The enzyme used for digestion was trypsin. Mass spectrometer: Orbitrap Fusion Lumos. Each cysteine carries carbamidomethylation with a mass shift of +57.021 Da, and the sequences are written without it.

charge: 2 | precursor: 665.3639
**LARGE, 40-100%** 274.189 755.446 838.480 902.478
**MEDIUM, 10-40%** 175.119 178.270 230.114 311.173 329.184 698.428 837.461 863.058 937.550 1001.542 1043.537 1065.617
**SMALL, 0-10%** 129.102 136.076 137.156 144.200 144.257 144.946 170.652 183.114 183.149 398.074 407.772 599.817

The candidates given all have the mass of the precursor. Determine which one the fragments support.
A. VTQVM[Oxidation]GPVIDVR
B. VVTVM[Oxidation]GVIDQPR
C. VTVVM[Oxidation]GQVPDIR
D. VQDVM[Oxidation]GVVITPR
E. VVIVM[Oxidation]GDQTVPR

A fits best.

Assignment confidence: high, 99%
Marked peaks: 175.119 -> y1; 183.114 -> b2-H2O; 230.114 -> int(TQ); 274.189 -> y2; 311.173 -> b3-H2O; 329.184 -> b3; 698.428 -> y6; 755.446 -> y7; 838.480 -> y8-CH4SO; 902.478 -> y8; 937.550 -> y9-CH4SO; 1001.542 -> y9; 1065.617 -> y10-CH4SO